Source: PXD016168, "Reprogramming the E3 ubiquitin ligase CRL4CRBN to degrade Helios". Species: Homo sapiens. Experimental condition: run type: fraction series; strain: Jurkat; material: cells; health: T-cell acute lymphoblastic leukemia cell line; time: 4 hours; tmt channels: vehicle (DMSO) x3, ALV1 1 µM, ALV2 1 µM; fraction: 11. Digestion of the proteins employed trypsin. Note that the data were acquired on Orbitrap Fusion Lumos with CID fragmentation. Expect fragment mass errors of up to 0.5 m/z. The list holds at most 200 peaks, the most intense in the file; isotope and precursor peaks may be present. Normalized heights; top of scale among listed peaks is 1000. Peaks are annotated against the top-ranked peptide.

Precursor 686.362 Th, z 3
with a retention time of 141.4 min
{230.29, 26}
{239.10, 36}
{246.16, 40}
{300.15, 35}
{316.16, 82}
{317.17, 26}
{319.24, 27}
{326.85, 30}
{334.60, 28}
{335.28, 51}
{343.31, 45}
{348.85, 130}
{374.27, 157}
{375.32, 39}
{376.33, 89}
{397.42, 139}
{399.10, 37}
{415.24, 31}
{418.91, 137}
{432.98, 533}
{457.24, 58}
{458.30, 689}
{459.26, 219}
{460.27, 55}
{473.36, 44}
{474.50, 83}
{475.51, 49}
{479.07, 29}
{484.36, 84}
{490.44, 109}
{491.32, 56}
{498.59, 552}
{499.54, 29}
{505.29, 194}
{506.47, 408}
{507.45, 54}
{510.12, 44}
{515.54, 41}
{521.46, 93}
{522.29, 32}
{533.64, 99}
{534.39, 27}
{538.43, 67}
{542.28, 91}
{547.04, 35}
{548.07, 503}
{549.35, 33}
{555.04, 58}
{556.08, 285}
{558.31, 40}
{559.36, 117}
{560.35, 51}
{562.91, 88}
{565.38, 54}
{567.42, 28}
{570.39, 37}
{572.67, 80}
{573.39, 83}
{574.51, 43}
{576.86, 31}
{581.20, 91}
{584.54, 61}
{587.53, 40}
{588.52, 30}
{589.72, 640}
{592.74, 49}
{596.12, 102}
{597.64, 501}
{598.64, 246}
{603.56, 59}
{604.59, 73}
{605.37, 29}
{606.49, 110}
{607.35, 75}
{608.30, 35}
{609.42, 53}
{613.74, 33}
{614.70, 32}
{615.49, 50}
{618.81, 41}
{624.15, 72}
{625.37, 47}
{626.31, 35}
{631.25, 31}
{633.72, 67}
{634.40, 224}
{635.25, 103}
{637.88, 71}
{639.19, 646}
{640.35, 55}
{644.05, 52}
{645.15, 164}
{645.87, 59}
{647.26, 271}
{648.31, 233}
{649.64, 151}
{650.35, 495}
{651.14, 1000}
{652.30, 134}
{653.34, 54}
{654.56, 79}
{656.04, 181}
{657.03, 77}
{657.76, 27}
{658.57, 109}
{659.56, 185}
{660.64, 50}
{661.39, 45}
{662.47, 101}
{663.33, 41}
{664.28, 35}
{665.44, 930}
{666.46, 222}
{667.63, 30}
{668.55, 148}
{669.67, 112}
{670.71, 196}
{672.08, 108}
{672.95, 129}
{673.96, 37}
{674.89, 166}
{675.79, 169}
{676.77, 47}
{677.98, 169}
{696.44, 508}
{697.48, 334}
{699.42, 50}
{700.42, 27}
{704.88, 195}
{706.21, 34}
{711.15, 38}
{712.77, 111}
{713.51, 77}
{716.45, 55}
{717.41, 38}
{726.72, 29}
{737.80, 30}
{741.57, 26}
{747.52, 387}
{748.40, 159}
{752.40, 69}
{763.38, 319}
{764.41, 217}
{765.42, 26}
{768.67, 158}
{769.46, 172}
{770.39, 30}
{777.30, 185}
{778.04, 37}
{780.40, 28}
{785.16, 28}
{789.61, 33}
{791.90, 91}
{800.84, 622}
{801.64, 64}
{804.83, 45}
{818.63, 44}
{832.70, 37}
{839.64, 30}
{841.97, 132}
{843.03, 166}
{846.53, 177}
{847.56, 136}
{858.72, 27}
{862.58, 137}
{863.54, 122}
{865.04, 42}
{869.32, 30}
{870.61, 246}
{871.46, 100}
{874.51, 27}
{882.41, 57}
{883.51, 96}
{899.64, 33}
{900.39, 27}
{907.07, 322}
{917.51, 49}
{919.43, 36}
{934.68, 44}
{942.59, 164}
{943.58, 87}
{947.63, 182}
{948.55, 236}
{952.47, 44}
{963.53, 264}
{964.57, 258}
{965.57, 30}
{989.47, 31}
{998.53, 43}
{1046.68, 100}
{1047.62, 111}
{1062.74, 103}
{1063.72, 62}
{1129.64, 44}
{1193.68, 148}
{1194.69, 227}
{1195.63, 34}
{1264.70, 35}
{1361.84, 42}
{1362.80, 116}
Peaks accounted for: y2 = 246.16, b1 = 343.31, b4^2 = 348.85, y4 = 374.27, y4 isotope = 375.32, b5^2 = 397.42, b6^2 = 432.98, b2 = 458.30, b2 isotope = 459.26, y9^2 = 474.50, y5 = 505.29, b7^2 = 506.47, b8^2 = 556.08, b3 = 559.36, b3 isotope = 560.35, y11^2 = 597.64, b9^2 = 606.49, y6 = 634.40, y6 isotope = 635.25, b10^2 = 656.04, b4 = 696.44, b11^2 = 712.77, y7 = 747.52, y7 isotope = 748.40, b12^2 = 777.30, y15^2 = 800.84, y8 or b6-H2O = 846.53, y9 = 947.63, y10 = 1046.68, y11 = 1193.68, y12 = 1264.70, y13 = 1361.84
Proposed sequence: [+229.1629]-LDTHPAM[+15.9949]VTVLEMGAAR (fair, 75%); alternatively [+229.1629]-LDTHPAMVTVLEM[+15.9949]GAAR (speculative, 20%)
The site of the modification is ambiguous.
Precursor neutral mass: 2056.064 Da